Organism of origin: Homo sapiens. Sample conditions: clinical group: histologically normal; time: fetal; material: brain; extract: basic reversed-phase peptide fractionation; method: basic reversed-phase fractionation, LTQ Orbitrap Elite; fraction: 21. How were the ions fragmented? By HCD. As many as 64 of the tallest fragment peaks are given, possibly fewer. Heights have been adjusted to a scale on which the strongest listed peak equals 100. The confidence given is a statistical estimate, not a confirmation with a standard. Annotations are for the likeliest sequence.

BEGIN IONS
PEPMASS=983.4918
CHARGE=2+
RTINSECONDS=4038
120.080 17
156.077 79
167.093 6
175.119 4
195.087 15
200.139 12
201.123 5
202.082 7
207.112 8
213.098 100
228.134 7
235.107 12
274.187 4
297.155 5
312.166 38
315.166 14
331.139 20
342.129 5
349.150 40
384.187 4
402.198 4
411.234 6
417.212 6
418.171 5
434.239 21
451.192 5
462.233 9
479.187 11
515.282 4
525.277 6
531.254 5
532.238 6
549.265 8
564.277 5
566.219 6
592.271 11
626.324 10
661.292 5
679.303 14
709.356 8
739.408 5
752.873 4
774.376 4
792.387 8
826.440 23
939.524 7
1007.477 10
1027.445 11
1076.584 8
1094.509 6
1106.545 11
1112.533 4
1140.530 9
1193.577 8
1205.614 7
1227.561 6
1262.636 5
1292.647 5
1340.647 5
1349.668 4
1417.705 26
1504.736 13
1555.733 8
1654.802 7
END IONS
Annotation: 156.077 = y1+; 213.098 = y2+; 312.166 = y3+; 411.234 = y4+; 525.277 = y5+; 626.324 = y6+; 739.408 = y7+; 826.440 = y8+; 939.524 = y9+; 1076.584 = y10+; 1417.705 = y13+; 709.356 = y13++; 1504.736 = y14+; 752.873 = y14++; 235.107 = b2+; 349.150 = b3+; 462.233 = b4+; 549.265 = b5+; 1027.445 = b9+; 1140.530 = b10+; 1227.561 = b11+; 1340.647 = b12+; 1555.733 = b14+; 1654.802 = b15+; 195.087 = y2-H2O+; 331.139 = b3-H2O+; 531.254 = b5-H2O+; 532.238 = b5-NH3+; 207.112 = a2+; 434.239 = a4+; 1112.533 = a10+; 200.139 = internal-NI-CO; 201.123 = internal-IS; 202.082 = internal-SN; 228.134 = internal-NI; 297.155 = internal-SNI-H2O; 315.166 = internal-SNI; 342.129 = internal-PEN(+0.98); 402.198 = internal-SNIS; 479.187 = internal-PEN(+0.98)H; 592.271 = internal-PEN(+0.98)HI; 679.303 = internal-PEN(+0.98)HIS; 120.080 = imm F
Interpretation: FSNISPEN(+0.98)HISLTNVVGH - very high
Protein: Interferon-inducible double-stranded RNA-dependent protein kinase activator A (PRKRA, O75569)
Order taken from the database: F1-S2, P6-N8